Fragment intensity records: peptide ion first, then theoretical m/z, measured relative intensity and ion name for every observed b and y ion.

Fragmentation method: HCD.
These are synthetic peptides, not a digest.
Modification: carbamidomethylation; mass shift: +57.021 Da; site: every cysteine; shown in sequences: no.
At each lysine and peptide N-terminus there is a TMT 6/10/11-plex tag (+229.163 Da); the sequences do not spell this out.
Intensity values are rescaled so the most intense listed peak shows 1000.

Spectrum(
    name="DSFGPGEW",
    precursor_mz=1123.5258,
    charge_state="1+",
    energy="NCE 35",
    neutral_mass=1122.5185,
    peak_list=[(205.097, 60, "y1"), (334.140, 20, "y2"), (345.197, 850, "b1"), (391.161, 20, "y3"), (432.229, 1000, "b2"), (488.214, 200, "y4"), (545.235, 80, "y5"), (579.298, 830, "b3"), (636.319, 920, "b4"), (692.304, 10, "y6"), (733.372, 80, "b5"), (790.393, 230, "b6"), (919.436, 340, "b7")]
)

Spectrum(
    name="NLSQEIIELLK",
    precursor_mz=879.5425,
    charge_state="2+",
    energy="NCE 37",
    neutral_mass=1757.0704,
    peak_list=[(344.213, 910, "b1"), (376.276, 960, "y1"), (457.297, 570, "b2"), (489.360, 490, "y2"), (544.329, 400, "b3"), (602.444, 520, "y3"), (672.388, 310, "b4"), (731.486, 470, "y4"), (801.430, 1000, "b5"), (844.570, 510, "y5"), (914.514, 900, "b6"), (957.655, 310, "y6"), (1027.599, 500, "b7"), (1086.697, 250, "y7"), (1156.641, 760, "b8"), (1214.756, 130, "y8"), (1269.725, 360, "b9"), (1301.788, 270, "y9"), (1382.809, 190, "b10"), (1414.872, 90, "y10")]
)

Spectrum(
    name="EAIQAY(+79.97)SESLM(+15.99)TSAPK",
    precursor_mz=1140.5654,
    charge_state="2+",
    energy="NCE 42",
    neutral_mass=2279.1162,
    peak_list=[(359.213, 490, "b1"), (376.276, 180, "y1"), (430.250, 610, "b2"), (473.328, 1000, "y2"), (543.334, 380, "b3"), (544.366, 150, "y3"), (631.398, 170, "y4"), (671.393, 350, "b4"), (732.445, 70, "y5"), (742.430, 190, "b5"), (985.459, 70, "b6"), (1072.491, 20, "b7"), (1201.534, 30, "b8"), (1288.566, 20, "b9"), (1401.650, 10, "b10")]
)

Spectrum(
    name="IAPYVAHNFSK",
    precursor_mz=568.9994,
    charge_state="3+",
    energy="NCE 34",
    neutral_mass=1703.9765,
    peak_list=[(343.254, 130, "b1"), (376.276, 450, "y1"), (414.291, 350, "b2"), (431.243, 580, "y5++"), (463.308, 550, "y2"), (466.761, 130, "y6++"), (491.290, 290, "b7++"), (511.344, 40, "b3"), (516.295, 30, "y7++"), (548.311, 760, "b8++"), (610.376, 710, "y3"), (621.845, 130, "b9++"), (646.353, 50, "y9++"), (674.407, 530, "b4"), (681.872, 60, "y10++"), (724.419, 860, "y4"), (773.476, 1000, "b5"), (844.513, 790, "b6"), (861.478, 120, "y5")]
)

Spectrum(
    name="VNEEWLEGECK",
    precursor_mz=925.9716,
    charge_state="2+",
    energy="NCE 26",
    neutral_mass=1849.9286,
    peak_list=[(329.239, 667, "b1"), (376.276, 333, "y1"), (536.306, 667, "y2"), (572.324, 333, "b3"), (701.367, 1000, "b4"), (722.370, 1000, "y4"), (851.413, 667, "y5"), (887.446, 333, "b5"), (964.497, 667, "y6"), (1000.530, 333, "b6"), (1129.573, 667, "b7"), (1150.576, 667, "y7"), (1279.619, 333, "y8"), (1315.637, 333, "b9"), (1522.704, 667, "y10")]
)

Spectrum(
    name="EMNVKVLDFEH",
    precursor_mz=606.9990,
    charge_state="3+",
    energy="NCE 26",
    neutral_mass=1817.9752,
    peak_list=[(156.077, 1000, "y1"), (432.188, 200, "y3"), (580.349, 200, "b6++"), (636.891, 200, "b7++"), (694.405, 600, "b8++"), (767.939, 200, "b9++"), (832.460, 1000, "b10++")]
)

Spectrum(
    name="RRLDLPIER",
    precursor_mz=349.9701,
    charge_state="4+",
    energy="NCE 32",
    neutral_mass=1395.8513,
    peak_list=[(175.119, 110, "y1"), (181.462, 30, "b2+++"), (219.157, 10, "b3+++"), (257.499, 1000, "b4+++"), (257.653, 30, "y4++"), (271.690, 20, "b2++"), (295.194, 20, "b5+++"), (304.162, 130, "y2"), (327.545, 30, "b6+++"), (328.232, 20, "b3++"), (385.745, 280, "b4++"), (417.246, 130, "y3"), (442.287, 30, "b5++"), (490.814, 10, "b6++"), (514.298, 150, "y4"), (627.382, 80, "y5")]
)

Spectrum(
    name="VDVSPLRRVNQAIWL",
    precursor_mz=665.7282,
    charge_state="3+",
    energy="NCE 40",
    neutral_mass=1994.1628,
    peak_list=[(132.102, 94, "y1"), (318.181, 271, "y2"), (329.239, 188, "b1"), (444.266, 1000, "b2"), (498.806, 47, "b7++"), (502.302, 24, "y4"), (543.334, 329, "b3"), (576.856, 24, "b8++"), (626.390, 71, "b9++"), (630.366, 282, "b4"), (683.409, 224, "y11++"), (726.925, 24, "y12++"), (727.419, 24, "b5"), (747.441, 247, "b11++"), (776.460, 259, "y13++"), (782.960, 212, "b12++"), (839.502, 82, "b13++"), (840.503, 82, "b6")]
)

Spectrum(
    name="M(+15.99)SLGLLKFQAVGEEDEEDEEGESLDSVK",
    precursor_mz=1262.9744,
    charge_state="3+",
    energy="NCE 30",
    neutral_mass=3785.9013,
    peak_list=[(376.276, 500, "y1"), (377.206, 100, "b1"), (475.344, 100, "y2"), (562.376, 1000, "y3"), (609.388, 300, "b7++"), (677.403, 200, "y4"), (682.922, 100, "b8++"), (746.952, 200, "b9++"), (782.470, 300, "b10++"), (790.487, 100, "y5"), (832.005, 800, "b11++"), (860.511, 200, "b6"), (877.519, 400, "y6"), (925.036, 300, "b13++"), (989.558, 200, "b14++"), (1047.071, 600, "b15++"), (1063.583, 500, "y8"), (1111.593, 200, "b16++"), (1176.114, 300, "b17++"), (1192.626, 200, "y9"), (1233.627, 600, "b18++"), (1298.149, 200, "b19++"), (1321.668, 400, "y10"), (1362.670, 300, "b20++"), (1436.695, 200, "y11"), (1455.702, 100, "b22++"), (1565.738, 100, "y12"), (1605.801, 100, "y25++"), (1613.273, 200, "b25++"), (1694.781, 200, "y13"), (1706.324, 100, "b27++")]
)

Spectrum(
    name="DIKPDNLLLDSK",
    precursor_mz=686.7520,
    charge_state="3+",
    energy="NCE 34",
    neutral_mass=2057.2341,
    peak_list=[(345.197, 120, "b1"), (376.276, 50, "y1"), (408.273, 190, "b3++"), (458.281, 40, "b2"), (463.308, 450, "y2"), (514.313, 1000, "b5++"), (571.335, 200, "b6++"), (578.335, 290, "y3"), (622.358, 20, "y9++"), (627.877, 440, "b7++"), (684.419, 530, "b8++"), (691.419, 360, "y4"), (740.961, 180, "b9++"), (798.474, 290, "b10++"), (800.987, 50, "y10++"), (804.503, 180, "y5"), (815.539, 40, "b3"), (841.990, 30, "b11++"), (857.529, 100, "y11++"), (917.587, 40, "y6"), (1027.619, 20, "b5"), (1031.630, 240, "y7"), (1243.710, 60, "y9")]
)

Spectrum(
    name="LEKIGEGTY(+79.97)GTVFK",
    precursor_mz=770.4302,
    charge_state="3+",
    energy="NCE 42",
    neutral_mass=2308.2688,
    peak_list=[(343.254, 500, "b1"), (376.276, 990, "y1"), (415.281, 390, "b3++"), (471.823, 150, "b4++"), (472.297, 520, "b2"), (500.334, 190, "b5++"), (523.344, 1000, "y2"), (564.855, 400, "b6++"), (593.366, 220, "b7++"), (622.413, 280, "y3"), (643.890, 180, "b8++"), (723.460, 130, "y4"), (765.404, 50, "b9++"), (780.482, 230, "y5"), (793.915, 40, "b10++"), (829.555, 140, "b3"), (942.639, 70, "b4"), (999.660, 40, "b5"), (1023.511, 40, "y6"), (1128.703, 30, "b6"), (1181.581, 40, "y8"), (1367.645, 20, "y10")]
)

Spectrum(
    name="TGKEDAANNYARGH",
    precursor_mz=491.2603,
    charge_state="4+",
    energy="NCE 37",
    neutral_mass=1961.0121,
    peak_list=[(156.077, 60, "y1"), (213.098, 40, "y2"), (302.154, 60, "y5++"), (369.199, 50, "y3"), (373.252, 100, "b3++"), (437.774, 120, "b4++"), (440.236, 310, "y4"), (495.287, 1000, "b5++"), (530.806, 630, "b6++"), (566.324, 350, "b7++"), (603.300, 200, "y5"), (623.346, 340, "b8++"), (680.367, 190, "b9++"), (717.343, 120, "y6"), (831.386, 70, "y7")]
)